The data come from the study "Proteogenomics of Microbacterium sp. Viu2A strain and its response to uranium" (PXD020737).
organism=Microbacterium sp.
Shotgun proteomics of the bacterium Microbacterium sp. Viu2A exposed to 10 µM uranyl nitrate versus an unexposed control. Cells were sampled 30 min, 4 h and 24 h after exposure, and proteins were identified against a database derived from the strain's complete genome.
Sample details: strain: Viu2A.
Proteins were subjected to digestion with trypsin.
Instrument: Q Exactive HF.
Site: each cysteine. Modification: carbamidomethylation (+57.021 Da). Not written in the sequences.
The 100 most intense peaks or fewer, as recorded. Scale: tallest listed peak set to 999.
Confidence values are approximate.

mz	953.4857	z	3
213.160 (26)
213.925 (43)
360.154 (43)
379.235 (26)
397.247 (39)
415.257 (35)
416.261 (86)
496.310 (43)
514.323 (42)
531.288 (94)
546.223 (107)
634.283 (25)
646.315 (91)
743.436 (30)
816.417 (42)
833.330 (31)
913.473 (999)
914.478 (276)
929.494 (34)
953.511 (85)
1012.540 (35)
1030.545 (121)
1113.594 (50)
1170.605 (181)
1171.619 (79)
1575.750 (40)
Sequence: LVTTVTQGETPFDGEIGSLPAVDDLQR (0.99)
PTMs: none | Elemental formula: C124H200N32O45 | Matched intensity: 92% | Bond coverage: 14 of 26 | Precursor neutral mass: 2857.435 Da | Order taken from the database: L1-V2, T6-Q7, G8-E9, P11-E15, S18-L19, A21-V22, L25-R27
Interpreted peaks:
y8	913.473
y8+i	914.478
y11	1170.605
b10	1030.545
internal PFDGE	546.223
y4	531.288
y5	646.315
y3	416.261
y11+i	1171.619
y10	1113.594
b5-H2O	496.310
internal PFD	360.154
b5	514.323
y7	816.417
b15	1575.750
b4-H2O	397.247
b10-H2O	1012.540
b4	415.257
b9	929.494
b7	743.436
b2	213.160